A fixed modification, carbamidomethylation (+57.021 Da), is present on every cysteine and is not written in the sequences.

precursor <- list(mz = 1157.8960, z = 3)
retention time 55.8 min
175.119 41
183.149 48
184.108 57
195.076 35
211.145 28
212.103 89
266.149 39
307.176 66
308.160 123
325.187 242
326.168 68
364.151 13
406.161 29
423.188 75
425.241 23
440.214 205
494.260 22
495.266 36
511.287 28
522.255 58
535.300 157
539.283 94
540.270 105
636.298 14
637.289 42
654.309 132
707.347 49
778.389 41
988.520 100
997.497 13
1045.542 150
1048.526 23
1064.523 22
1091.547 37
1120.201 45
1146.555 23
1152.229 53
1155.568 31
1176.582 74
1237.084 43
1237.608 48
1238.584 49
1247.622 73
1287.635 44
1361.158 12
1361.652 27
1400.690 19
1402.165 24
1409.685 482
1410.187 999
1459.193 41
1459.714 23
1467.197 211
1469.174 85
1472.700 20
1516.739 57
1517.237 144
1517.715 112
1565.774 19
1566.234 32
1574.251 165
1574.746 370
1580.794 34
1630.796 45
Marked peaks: 175.119 = y1, 535.300 = y4, 707.347 = y6, 778.389 = y7, 988.520 = y9, 1045.542 = y10, 1176.582 = y11, 1247.622 = y12, 1580.794 = y15, 997.497 = y18²⁺, 1091.547 = y20²⁺, 1155.568 = y21²⁺, 1287.635 = y23²⁺, 1361.158 = y24²⁺, 1409.685 = y25²⁺, 1467.197 = y26²⁺, 1516.739 = y27²⁺, 1574.251 = y28²⁺, 1630.796 = y29²⁺, 212.103 = b2, 325.187 = b3, 440.214 = b4, 539.283 = b5, 654.309 = b6, 1146.555 = y21-H2O²⁺, 1400.690 = y25-H2O²⁺, 195.076 = b2-NH3, 307.176 = b3-H2O, 308.160 = b3-NH3, 423.188 = b4-NH3, 522.255 = b5-NH3, 636.298 = b6-H2O, 637.289 = b6-NH3, 184.108 = a2, 511.287 = a5, 183.149 = int. PI-CO, 211.145 = int. PI, 425.241 = int. PIDV, 540.270 = int. PIDVD, 1361.652 = y24²⁺ isotope, 1410.187 = y25²⁺ isotope, 1517.237 = y27²⁺ isotope, 1574.746 = y28²⁺ isotope
Best hit: NPIDVDPFTYQSTRQEGLYAMGPLAGDNFVR
Confidence: 0.99
PTMs: none | Formula: C154H231N41O49S | Explained intensity: 85% | Bonds covered: 19 of 30 | From protein: Oxidative stress-induced growth inhibitor 1 (OSGIN1, Q9UJX0) | Location: 425-455 | Observed mass: 3470.666 Da | Order not shown by the fragments: N1-P2, T9-Y10, S12-T13, R14-E16, G17-Y19, P23-L24, G26-D27, N28-V30

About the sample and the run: Taxonomy: Homo sapiens. Digestion was done with trypsin. These are HCD spectra.